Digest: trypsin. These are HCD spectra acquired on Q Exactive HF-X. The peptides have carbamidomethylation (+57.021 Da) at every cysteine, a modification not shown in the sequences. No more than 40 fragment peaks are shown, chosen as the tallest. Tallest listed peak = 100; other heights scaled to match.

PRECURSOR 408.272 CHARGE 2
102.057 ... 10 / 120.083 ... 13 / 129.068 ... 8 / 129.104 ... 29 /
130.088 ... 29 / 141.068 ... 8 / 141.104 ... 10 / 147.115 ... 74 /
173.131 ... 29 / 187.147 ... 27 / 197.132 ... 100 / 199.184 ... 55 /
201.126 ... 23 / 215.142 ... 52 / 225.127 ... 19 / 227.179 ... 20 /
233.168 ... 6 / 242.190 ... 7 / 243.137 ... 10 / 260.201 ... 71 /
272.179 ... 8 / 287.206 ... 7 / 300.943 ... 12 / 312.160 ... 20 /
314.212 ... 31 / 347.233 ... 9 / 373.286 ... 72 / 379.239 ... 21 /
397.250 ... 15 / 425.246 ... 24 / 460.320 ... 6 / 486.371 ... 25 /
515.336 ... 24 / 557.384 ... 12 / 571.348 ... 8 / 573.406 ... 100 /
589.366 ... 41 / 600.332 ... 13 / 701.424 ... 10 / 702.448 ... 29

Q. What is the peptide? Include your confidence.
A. ELSLLLK
Confidence: 98%

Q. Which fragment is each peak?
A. y1 +K (147.115) | y2 +L (260.201) | y3 +L (373.286) | y4 +L (486.371) | y5 +S (573.406) | y5^2+ (287.206) | b2 +EL (243.137) | y1-18 (129.104) | y1-17 (130.088) | y2-18 (242.190) | b2-18 (225.127) | b3-18 (312.160) | b4-18 (425.246) | a1 (102.057) | a2 (215.142) | internal LS-28 (173.131) | internal LL-28 (199.184) | internal LS (201.126) | internal LL (227.179) | internal LSL (314.212)

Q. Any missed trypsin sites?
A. None present.

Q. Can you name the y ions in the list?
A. y1, y2, y3, y4 and y5.

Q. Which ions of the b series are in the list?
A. b2.